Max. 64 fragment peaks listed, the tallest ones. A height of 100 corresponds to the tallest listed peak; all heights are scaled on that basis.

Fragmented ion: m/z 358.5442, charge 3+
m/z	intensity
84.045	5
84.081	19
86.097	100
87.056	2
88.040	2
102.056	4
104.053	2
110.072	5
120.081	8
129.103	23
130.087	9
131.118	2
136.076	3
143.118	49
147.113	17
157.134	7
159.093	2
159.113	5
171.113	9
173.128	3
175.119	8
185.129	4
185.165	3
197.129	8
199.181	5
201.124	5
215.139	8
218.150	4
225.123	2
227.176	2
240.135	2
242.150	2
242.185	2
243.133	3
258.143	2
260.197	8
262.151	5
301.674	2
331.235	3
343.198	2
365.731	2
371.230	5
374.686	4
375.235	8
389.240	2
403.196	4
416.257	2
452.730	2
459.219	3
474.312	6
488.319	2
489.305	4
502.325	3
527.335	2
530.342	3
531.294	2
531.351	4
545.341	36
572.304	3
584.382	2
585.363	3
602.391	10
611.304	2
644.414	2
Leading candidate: LKNTDLELK (75%) / SLKDQLEIK (25%)
Precursor neutral mass: 1072.611 Da
Annotated peaks (first sequence): imm(L/I) 86.10, y1-H2O 129.10, imm(K-NH3) 84.08, y1 147.11, y1-NH3 130.09, y2 260.20, imm(E-H2O) 84.05, y3-H2O 371.23, imm(E) 102.06, y4 502.33, int. KNTD 459.22, b5 572.30, y3 389.24, b2 242.19, b6++ 343.20, imm(N) 87.06, imm(D) 88.04

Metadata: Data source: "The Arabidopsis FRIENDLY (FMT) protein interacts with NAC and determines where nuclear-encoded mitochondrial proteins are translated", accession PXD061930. Taxon: Arabidopsis thaliana. Digestion was done with trypsin. The peptides were measured on Q Exactive Plus.